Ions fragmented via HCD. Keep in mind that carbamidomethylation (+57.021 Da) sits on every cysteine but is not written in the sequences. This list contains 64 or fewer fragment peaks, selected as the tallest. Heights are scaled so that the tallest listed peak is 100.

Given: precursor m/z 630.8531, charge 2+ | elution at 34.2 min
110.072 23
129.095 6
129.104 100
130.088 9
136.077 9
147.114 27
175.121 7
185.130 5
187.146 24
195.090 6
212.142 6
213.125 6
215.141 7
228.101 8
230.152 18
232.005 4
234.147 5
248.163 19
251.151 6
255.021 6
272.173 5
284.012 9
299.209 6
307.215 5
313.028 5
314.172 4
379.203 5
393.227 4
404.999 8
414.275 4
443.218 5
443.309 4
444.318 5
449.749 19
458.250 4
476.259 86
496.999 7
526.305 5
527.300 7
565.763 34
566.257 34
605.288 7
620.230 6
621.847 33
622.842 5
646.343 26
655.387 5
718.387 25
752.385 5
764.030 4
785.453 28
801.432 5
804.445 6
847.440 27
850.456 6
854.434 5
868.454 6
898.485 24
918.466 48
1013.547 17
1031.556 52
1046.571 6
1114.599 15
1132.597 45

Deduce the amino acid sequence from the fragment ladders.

The precursor is at m/z 630.8531, its charge is 2+, and its neutral mass is 1259.692 Da.

The y series goes from the C-terminus, and its starting value is water plus a proton (19.018):
y1 147.114: +128.096 = K
y2 248.163: +101.049 = T
y3 379.203: +131.040 = M
y4 476.259: +97.056 = P
y6 718.387: +242.128 = possibly E + L/I, or K + N
y7 847.440: +129.053 = E
y8 918.466: +71.026 = A
y9 1031.556: +113.090 = L/I
y10 1132.597: +101.041 = T
From the last y ion up to MH+: 128.10 = K

Reading the b ions from the N-terminus, with a proton (1.007) as the start:
b2 230.152: +229.145 = possibly K + T
b4 414.275: +184.123 = possibly A + L/I
b 785.453: +371.178 = a gap of unknown composition
b 1013.547: +228.094 = possibly D + L/I, or E + V, or M + P, or N + N
b 1114.599: +101.052 = T
Gap from the last b ion to MH+ - H2O: 128.09 = K

Sequence with mass gaps: KTLAE(242.128 Da)PMTK. Any L could be I.

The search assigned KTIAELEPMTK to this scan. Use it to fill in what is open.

242.128 Da is LE, whose residues add up to 242.127.
Whole peptide: calculated 1259.680 Da, measured 1259.692.

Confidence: very strong, 99%
Ion assignments: 129.104 is y1-H2O | 476.259 is y4 | 1031.556 is y9 | 918.466 is y8 | 1132.597 is y10 | 621.847 is prec-H2O^2 | 785.453 is b7 | 847.440 is y7 | 147.114 is y1 | 718.387 is y6 | 187.146 is TI-CO internal | 248.163 is y2 | 230.152 is b2 | 1013.547 is b9 | 1114.599 is b10 | 130.088 is y1-NH3 | 215.141 is TI internal | 213.125 is b2-NH3 | 212.142 is b2-H2O | 185.130 is IA internal | 379.203 is y3 | 443.218 is AELE internal | 314.172 is IAE internal | 393.227 is b7^2 | 414.275 is b4 | 458.250 is y4-H2O